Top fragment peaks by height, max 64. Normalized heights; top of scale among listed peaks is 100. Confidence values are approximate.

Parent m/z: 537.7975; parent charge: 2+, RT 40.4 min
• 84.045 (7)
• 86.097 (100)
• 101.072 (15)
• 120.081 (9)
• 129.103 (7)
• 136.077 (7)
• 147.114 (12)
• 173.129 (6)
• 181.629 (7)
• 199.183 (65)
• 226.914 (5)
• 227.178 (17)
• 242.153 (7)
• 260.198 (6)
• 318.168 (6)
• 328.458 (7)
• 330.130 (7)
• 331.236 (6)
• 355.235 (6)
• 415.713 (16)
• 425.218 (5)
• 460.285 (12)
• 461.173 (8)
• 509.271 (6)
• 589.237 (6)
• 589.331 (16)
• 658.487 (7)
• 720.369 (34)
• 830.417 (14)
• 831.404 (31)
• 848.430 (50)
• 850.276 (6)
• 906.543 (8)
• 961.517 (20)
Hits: {"ILQMEEAIK": "99%"}
Modifications: none
Formula: C47H83N11O15S
Error: +1.3 ppm
Cleavages seen: 8 of 8
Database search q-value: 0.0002
Identified fragments:
84.045	Imm-E-H2O
86.097	Imm-L/I
101.072	Imm-Q
129.103	y1-H2O
147.114	y1
199.183	a2
227.178	b2
242.153	internal-LQ
260.198	y2
331.236	y3
355.235	b3
415.713	y7-H2O++
460.285	y4
461.173	internal-MEEA
589.331	y5
720.369	y6
830.417	y7-H2O
831.404	y7-NH3
848.430	y7
961.517	y8

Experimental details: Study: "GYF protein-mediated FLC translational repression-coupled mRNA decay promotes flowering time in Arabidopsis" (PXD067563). The material is from Arabidopsis thaliana. The sample: material: seedlings; time: 1 week old; genotype: gyf-1 complemented with pGYF1-GYF1-GFP; treatment: GFP-Trap pull-down; extract: GFP-Trap immunoprecipitate, on-bead digest. Digestion was done with trypsin. Acquisition: HCD on Orbitrap Eclipse.